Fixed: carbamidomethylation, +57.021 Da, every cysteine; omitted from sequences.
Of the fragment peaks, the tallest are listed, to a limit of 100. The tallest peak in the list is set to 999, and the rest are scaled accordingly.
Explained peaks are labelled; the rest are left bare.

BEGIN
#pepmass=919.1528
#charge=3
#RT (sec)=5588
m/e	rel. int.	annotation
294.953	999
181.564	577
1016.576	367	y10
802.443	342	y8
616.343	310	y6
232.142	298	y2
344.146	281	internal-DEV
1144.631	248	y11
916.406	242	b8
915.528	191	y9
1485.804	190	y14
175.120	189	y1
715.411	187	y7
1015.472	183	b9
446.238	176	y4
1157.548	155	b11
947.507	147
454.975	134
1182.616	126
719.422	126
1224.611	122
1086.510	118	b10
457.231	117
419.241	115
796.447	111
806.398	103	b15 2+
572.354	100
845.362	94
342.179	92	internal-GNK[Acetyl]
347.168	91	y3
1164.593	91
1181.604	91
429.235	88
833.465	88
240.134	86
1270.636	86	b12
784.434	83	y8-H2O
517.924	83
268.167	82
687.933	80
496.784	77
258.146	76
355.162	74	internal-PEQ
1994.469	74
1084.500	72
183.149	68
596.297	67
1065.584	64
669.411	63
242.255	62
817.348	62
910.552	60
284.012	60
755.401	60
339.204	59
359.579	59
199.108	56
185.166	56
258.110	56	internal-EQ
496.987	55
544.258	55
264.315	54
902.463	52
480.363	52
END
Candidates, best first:
  APEQFDEVVAAIGNK[Acetyl]QTLSVGIVDGR (firm)
Calculated monoisotopic mass: 2754.4188 Da
Error: +6.4 ppm
Cleavages seen: 15 of 25
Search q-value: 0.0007
From protein: 5-methyltetrahydropteroyltriglutamate--homocysteine methyltransferase (MET6, P05694)
Protein positions: 278-303
Neutral mass: 2754.437 Da
Order taken from the database: A1-V8, G13-K15, G21-I22

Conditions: The origin of the sample is Saccharomyces cerevisiae. The sample: material: cells; medium: medium lacking leucine and uracil. Proteolytic enzyme: trypsin. Instrument and fragmentation method: Orbitrap Eclipse, HCD.